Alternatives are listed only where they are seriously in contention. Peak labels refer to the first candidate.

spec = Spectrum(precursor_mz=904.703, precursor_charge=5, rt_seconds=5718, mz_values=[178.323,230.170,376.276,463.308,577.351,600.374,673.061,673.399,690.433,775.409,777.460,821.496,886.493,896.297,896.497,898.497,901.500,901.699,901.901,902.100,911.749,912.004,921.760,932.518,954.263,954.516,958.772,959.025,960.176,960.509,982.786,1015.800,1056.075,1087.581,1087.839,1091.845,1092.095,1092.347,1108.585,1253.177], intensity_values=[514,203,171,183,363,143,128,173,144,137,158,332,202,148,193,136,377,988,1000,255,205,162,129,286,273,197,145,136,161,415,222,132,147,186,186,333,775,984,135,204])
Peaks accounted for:
whole tag: 230.170
y1: 376.276
y2: 463.308
y3: 577.351
b7++: 600.374
y4: 690.433
y5: 777.460
b11++: 821.496
y15++: 932.518
y24+++: 960.176
y24+++ isotope: 960.509
Potential peptides:
1. (tmt)-ALEK(tmt)GIEILTDMSRPVELSDRETLLNSATTSLNSK(tmt) - tentative, 60%

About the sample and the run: The sample was taken from Homo sapiens. The sample: material: cultured cells. Digestion protease: trypsin. MS/MS on Orbitrap Fusion Lumos, fragmentation by HCD.